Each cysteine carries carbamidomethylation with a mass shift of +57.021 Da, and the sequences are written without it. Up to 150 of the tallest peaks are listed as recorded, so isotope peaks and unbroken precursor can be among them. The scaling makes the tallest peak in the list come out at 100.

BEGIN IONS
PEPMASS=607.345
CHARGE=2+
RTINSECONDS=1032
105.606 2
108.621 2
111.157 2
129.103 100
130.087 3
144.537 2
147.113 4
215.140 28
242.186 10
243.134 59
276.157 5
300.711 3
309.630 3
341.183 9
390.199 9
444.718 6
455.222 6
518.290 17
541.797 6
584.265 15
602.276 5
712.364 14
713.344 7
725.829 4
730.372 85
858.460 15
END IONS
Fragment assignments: 147.113 is y1+ +K | 276.157 is y2+ +E | 390.199 is y3+ +N | 518.290 is y4+ +K | 730.372 is y6+ +PD | 858.460 is y7+ +K | 243.134 is b2+ +IE | 129.103 is y1-H2O+ | 130.087 is y1-NH3+ | 712.364 is y6-H2O+ | 713.344 is y6-NH3+ | 541.797 is y9-H2O++ | 215.140 is a2+ | 242.186 is internal IK | 341.183 is internal KPD | 455.222 is internal PDKN | 584.265 is internal PDKNE
First choice: IEIKPDKNEK
Probability correct: 0.99
Mods: none; Chemical formula: C53H92N14O18; Intensity explained: 93%; Protein: DUF2715 domain-containing protein (FUT82_09755, A0A0B7GY70); Stretches of unproven order: I1-E2, P5-D6

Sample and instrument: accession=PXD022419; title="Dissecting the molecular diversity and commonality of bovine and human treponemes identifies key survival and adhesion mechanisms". The sample: material: cell pellet. Digested with trypsin. Source instrument: Q Exactive.